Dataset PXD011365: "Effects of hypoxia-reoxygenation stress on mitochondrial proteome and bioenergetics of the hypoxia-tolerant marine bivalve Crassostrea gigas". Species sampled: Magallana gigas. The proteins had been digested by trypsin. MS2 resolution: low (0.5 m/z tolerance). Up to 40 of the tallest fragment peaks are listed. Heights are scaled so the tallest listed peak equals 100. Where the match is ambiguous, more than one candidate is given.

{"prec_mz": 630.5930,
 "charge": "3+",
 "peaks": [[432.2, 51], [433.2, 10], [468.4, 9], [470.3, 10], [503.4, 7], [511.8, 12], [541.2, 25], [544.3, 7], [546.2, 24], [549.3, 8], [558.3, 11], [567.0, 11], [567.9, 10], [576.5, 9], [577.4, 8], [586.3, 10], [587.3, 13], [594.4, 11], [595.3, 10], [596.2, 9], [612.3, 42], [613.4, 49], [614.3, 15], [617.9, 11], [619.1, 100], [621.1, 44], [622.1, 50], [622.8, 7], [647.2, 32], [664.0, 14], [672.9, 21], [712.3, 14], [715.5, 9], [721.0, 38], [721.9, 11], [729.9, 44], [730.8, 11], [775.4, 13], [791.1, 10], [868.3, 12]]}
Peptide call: LC[Carbamidomethyl]QHDVDSC[Carbamidomethyl]QTNPC[Carbamidomethyl]R
Chance of being right: 0.99
Modifications: carbamidomethylation on C2, carbamidomethylation on C9 and carbamidomethylation on C14
Chemical formula: C72H116N26O28S3
Calculated mass: 1888.7615 Da
Matched intensity: 60%
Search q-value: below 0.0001
Protein: Fibropellin-1 (CGI_10027449, K1QDS6)
Location: 2474-2488
Precursor neutral mass: 1888.757 Da
Residues whose order the peaks leave open: L1-D5, V6-D7, P13-R15
Peak assignments:
432.2	y(3)+
546.2	y(4)+
647.2	y(5)+
775.4	y(6)+
468.4	y(7)++
511.8	y(8)++
619.1	y(10)++
868.3	b(7)+
558.3	b(9)++
622.1	b(10)++
672.9	b(11)++
729.9	b(12)++
549.3	b(9)-H2O++
613.4	b(10)-H2O++
721.0	b(12)-H2O++
433.2	y(3)+ 13C